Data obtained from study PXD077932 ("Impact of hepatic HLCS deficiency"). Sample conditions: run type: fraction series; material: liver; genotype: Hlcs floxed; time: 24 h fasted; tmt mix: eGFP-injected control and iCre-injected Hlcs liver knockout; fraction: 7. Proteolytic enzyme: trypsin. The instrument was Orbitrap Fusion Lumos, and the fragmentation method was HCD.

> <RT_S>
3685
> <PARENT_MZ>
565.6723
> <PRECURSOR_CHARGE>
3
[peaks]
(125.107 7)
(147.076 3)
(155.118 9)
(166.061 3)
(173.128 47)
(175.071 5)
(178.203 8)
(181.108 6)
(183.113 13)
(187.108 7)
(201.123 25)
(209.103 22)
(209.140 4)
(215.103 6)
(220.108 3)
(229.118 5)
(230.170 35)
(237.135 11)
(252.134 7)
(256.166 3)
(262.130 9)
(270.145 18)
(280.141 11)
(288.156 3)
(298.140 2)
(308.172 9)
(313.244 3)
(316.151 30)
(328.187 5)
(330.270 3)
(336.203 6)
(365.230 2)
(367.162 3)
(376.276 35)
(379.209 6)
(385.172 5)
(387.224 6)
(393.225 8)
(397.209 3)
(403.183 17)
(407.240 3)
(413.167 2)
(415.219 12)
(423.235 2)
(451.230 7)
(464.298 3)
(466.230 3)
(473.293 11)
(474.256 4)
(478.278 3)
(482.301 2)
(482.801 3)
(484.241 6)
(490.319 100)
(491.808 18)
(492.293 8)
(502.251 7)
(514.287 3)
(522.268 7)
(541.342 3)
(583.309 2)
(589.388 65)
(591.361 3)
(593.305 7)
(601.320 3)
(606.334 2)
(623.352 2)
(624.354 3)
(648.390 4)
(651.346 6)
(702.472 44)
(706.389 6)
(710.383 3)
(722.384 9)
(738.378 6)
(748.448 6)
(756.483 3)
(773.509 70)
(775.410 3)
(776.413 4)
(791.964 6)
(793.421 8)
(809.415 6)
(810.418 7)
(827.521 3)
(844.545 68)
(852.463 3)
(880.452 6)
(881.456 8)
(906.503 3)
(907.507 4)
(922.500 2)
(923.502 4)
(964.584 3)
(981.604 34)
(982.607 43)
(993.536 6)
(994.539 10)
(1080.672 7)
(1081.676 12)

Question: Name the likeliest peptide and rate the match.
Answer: LSSLDVVHAALVNK(tmt)
Match probability: 98%
Other contenders: -

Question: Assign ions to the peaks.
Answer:
490.319: y(2)
773.509: y(5)
844.545: y(6)
589.388: y(3)
173.128: a(2)
702.472: y(4)
230.170: tag ion
376.276: y(1)
981.604: y(7)
316.151: int SLD
201.123: b(2)
209.103: int HA
270.145: b(3)-H2O
403.183: int SSLD
183.113: b(2)-H2O
415.219: int SLDV
473.293: y(2)-NH3
280.141: int HAA
237.135: int VH
308.172: int VHA
393.225: int HAAL
187.108: int DV-CO
451.230: int DVVH
1080.672: y(8)
181.108: int HA-CO
215.103: int DV
379.209: int VHAA
336.203: int VVH
993.536: b(10)
229.118: int LD
175.071: int SS
328.187: int LDV
209.140: int VH-CO
827.521: y(6)-NH3
756.483: y(5)-NH3
288.156: b(3)
147.076: int SS-CO
964.584: y(7)-NH3
256.166: int AAL
407.240: int VVHA
298.140: int SLD-H2O
922.500: b(9)

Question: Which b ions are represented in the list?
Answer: b2, b3, b9 and b10.

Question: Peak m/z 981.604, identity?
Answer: For m/z 981.604, the assignment is y(7): the last 7 residues (HAALVNK), charge 1+.